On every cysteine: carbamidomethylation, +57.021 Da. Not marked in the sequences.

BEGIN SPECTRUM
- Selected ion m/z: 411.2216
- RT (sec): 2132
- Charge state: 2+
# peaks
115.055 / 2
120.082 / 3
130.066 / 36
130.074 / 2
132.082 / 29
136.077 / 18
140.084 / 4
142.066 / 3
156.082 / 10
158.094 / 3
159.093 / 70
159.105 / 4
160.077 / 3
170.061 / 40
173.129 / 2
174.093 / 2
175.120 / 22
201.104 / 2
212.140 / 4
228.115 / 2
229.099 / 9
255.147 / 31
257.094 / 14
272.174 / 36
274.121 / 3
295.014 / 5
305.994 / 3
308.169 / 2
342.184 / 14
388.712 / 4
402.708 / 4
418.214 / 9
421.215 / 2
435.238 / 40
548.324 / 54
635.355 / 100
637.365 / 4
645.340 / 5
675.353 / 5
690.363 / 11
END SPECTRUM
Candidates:
* WSLYPR 0.99
Mods: none; Error: +6.7 ppm; Matched intensity: 63%; Cleavages seen: 5 of 5; Taxon: Homo sapiens; Order not fixed by the main ion series: none
Annotated peaks:
* 175.120 = y1 +R
* 272.174 = y2 +P
* 435.238 = y3 +Y
* 548.324 = y4 +L
* 635.355 = y5 +S
* 274.121 = b2 +WS
* 158.094 = y1-NH3
* 255.147 = y2-NH3
* 418.214 = y3-NH3
* 402.708 = parent-NH3++
* 136.077 = imm(Y)
* 159.093 = imm(W)

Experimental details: In terms of species, the sample is from Homo sapiens. The technique used to fragment the peptides was HCD.